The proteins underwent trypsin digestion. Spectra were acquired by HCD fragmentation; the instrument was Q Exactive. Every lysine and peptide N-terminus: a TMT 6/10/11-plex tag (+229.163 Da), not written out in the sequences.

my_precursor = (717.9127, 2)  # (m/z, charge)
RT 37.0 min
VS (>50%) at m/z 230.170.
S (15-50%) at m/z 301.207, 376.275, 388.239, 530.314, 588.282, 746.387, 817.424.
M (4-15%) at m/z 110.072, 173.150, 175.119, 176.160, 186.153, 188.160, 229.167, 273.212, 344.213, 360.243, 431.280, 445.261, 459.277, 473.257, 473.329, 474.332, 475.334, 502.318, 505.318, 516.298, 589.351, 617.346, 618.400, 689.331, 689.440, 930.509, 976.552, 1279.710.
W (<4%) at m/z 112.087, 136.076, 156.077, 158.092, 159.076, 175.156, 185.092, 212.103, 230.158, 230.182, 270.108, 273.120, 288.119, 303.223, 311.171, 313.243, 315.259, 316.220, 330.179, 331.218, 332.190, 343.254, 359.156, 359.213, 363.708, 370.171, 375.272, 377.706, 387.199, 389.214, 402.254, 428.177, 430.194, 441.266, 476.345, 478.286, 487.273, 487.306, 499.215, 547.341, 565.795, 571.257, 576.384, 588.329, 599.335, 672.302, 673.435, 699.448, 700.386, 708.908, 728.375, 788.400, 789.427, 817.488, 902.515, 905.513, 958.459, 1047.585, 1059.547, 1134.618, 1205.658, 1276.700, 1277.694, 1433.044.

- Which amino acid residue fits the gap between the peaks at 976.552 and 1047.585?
  The match is alanine (A): gap 71.033, residue mass 71.037.

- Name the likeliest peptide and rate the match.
  ASAASEAIEK, 0.99

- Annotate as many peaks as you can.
  intact tag: 230.170
internal ASE-H2O: 270.108
a1: 273.212
internal ASE: 288.119
b1: 301.207
internal AASE: 359.156
a2: 360.243
y1: 376.275
b2: 388.239
a3: 431.280
b3-H2O: 441.266
b3: 459.277
y2-H2O: 487.306
a4: 502.318
y2: 505.318
b4: 530.314
a5: 589.351
b5-H2O: 599.335
b5: 617.346
y3: 618.400
y4: 689.440
p-H2O²⁺: 708.908
b6-H2O: 728.375
b6: 746.387
a7: 789.427
b7: 817.424
a8: 902.515
y6: 905.513
b8: 930.509
y7: 976.552
y8: 1047.585
b9: 1059.547
y9: 1134.618